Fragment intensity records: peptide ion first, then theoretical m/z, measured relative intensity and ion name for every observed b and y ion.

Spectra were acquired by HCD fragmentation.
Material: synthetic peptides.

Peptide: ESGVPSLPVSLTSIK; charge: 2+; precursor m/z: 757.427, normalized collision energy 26
217.082	2	b2
274.103	21	b3
373.172	23	b4
448.277	1	y4
571.345	55	y11++
620.879	1	y12++
648.393	2	y6
670.341	3	b7
844.514	22	y8
957.598	3	y9
1044.630	3	y10
1141.683	100	y11

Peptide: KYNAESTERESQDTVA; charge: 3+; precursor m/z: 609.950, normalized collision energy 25
189.123	9	y2
540.259	3	b9++
604.781	3	b10++
606.288	2	b5
648.297	6	b11++
712.326	16	b12++
769.840	37	b13++
820.363	100	b14++
869.898	16	b15++

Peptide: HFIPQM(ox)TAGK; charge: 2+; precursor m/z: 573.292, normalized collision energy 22
147.113	2	y1
204.134	8	y2
275.171	3	y3
285.135	100	b2
374.687	5	y7++
376.219	2	y4
398.219	76	b3
436.210	1	b7++
500.239	1	b9++
504.763	5	y9++
523.254	1	y5
651.313	1	y6
748.366	90	y7
770.365	1	b6
861.450	58	y8
942.450	4	b8
999.472	3	b9
1008.518	22	y9

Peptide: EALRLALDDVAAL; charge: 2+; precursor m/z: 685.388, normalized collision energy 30
132.102	18	y1
201.087	5	b2
203.139	37	y2
274.176	8	y3
470.272	3	b4
499.269	40	b9++
548.803	22	b10++
584.322	8	b11++
654.393	9	b6
767.477	8	b7
882.504	10	b8
997.531	100	b9
1096.600	37	b10
1167.637	43	b11
1238.674	10	b12

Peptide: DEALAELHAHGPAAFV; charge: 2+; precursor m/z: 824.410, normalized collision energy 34
245.077	87	b2
265.155	14	y2
316.114	100	b3
336.192	1	y3
429.198	16	b4
500.235	7	b5
504.282	4	y5
544.262	2	b10++
561.303	4	y6
572.773	7	b11++
621.299	4	b12++
629.278	7	b6
656.818	16	b13++
692.336	10	b14++
698.362	12	y7
742.362	2	b7
765.870	1	b15++
769.399	5	y8
879.421	3	b8
906.458	6	y9
950.458	3	b9
1019.542	4	y10
1087.517	3	b10
1144.538	3	b11
1148.585	4	y11
1219.622	6	y12

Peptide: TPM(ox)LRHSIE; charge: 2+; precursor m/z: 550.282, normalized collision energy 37
148.060	95	y1
199.108	49	b2
261.145	31	y2
376.697	20	b6++
420.213	75	b7++
476.755	13	b8++
485.235	18	y4
499.758	100	y8++
615.328	21	b5
641.337	46	y5
752.387	36	b6
754.421	92	y6
839.419	28	b7
901.456	62	y7
998.509	13	y8

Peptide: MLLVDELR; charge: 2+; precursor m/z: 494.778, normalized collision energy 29
175.119	3	y1
245.132	44	b2
288.203	8	y2
358.216	11	b3
372.716	2	y6++
417.246	9	y3
532.273	30	y4
631.341	51	y5
744.425	100	y6
857.509	19	y7

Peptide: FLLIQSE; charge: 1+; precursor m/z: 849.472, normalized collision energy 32
148.060	7	y1
235.092	4	y2
261.160	100	b2
363.151	12	y3
374.244	71	b3
476.235	3	y4
487.328	6	b4
589.319	3	y5

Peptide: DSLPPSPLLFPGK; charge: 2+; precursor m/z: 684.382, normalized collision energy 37
147.113	14	y1
203.066	14	b2
204.134	19	y2
301.187	100	y3
316.150	2	b3
386.242	22	y7++
413.203	1	b4
429.758	1	y8++
448.255	32	y4
478.284	14	y9++
526.811	73	y10++
561.340	11	y5
674.424	5	y6
771.476	37	y7
858.508	18	y8
955.561	38	y9
1052.614	44	y10

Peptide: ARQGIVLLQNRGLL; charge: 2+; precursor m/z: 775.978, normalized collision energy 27
132.102	4	y1
228.146	36	b2
245.186	4	y2
356.204	7	b3
413.226	4	b4
526.310	11	b5
572.352	9	y5
625.378	100	b6
653.889	7	b12++
700.410	20	y6
710.431	34	b13++
738.462	21	b7
740.460	7	y13++
813.494	25	y7
851.546	20	b8
926.578	23	y8
979.605	16	b9
1025.647	29	y9
1093.648	5	b10
1195.752	18	y11
1323.811	39	y12

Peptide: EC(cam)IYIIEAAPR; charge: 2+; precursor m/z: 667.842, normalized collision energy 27
175.119	1	y1
272.172	14	y2
290.081	42	b2
343.209	10	y3
403.165	25	b3
414.246	20	y4
466.764	3	y8++
543.289	41	y5
566.228	12	b4
656.373	88	y6
679.312	6	b5
769.457	65	y7
792.396	2	b6
932.520	100	y8
1045.604	42	y9

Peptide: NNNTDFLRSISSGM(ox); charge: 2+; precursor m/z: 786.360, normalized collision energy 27
166.053	93	y1
223.075	100	y2
229.093	68	b2
310.107	69	y3
343.136	17	b3
397.139	95	y4
444.184	20	b4
510.223	9	y5
559.211	9	b5
597.255	16	y6
631.810	3	b11++
706.279	4	b6
753.356	55	y7
819.363	3	b7
866.440	38	y8
975.464	19	b8
1013.508	44	y9
1062.496	12	b9
1128.535	58	y10
1175.580	72	b10
1229.583	48	y11
1262.612	40	b11
1343.626	35	y12
1349.644	27	b12
1406.666	18	b13

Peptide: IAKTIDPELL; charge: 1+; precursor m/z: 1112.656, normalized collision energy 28
313.223	7	b3
414.271	13	b4
471.281	20	y4
527.355	15	b5
586.308	7	y5
642.382	100	b6
699.392	2	y6
800.440	2	y7
868.477	13	b8
928.535	9	y8
981.562	28	b9
999.572	3	y9